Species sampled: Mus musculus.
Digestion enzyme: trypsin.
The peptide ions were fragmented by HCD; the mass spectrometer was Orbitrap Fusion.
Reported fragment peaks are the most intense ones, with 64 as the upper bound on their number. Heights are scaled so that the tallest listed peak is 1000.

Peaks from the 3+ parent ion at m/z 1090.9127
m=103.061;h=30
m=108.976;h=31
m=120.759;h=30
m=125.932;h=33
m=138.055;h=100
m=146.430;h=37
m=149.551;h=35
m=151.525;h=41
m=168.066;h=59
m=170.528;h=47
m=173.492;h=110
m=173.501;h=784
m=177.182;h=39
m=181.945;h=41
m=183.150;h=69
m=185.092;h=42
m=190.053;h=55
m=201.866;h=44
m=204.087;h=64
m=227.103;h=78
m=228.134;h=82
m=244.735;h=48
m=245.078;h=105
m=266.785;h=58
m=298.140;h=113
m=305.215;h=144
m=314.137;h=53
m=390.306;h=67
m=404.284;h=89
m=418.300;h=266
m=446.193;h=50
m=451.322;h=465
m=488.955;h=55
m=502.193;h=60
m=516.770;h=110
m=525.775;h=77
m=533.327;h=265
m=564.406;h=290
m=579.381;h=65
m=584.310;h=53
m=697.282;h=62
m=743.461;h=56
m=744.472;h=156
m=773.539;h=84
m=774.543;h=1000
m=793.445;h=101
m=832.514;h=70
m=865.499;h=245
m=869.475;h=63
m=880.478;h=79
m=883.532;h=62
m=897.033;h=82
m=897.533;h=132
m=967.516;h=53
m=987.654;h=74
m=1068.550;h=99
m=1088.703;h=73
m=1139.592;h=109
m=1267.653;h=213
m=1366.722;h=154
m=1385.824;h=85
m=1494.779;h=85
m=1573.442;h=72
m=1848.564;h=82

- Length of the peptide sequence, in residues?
  25 residues long.

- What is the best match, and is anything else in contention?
  1. [+304.2071]-VEPYSSTAQVQFDEPEATGGVPILK[+304.2071] 99%

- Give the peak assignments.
    227.10 int(EP)
  228.13 int(QV)
  245.08 int(DE)
  298.14 int(PEA)
  305.22 whole tag
  404.28 b1
  451.32 y1
  533.33 b2
  564.41 y2
  774.54 y4
  793.45 b4
  880.48 b5
  967.52 b6
  987.65 y7
  1068.55 b7
  1088.70 y8
  1139.59 b8
  1267.65 b9
  1366.72 b10
  1385.82 y11
  1494.78 b11

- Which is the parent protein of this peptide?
  Neural cell adhesion molecule 1 (Ncam1, P13595), residues 509 to 533.

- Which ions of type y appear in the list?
  y1, y2, y4, y7, y8 and y11.

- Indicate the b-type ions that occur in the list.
  b1, b2, b4, b5, b6, b7, b8, b9, b10 and b11.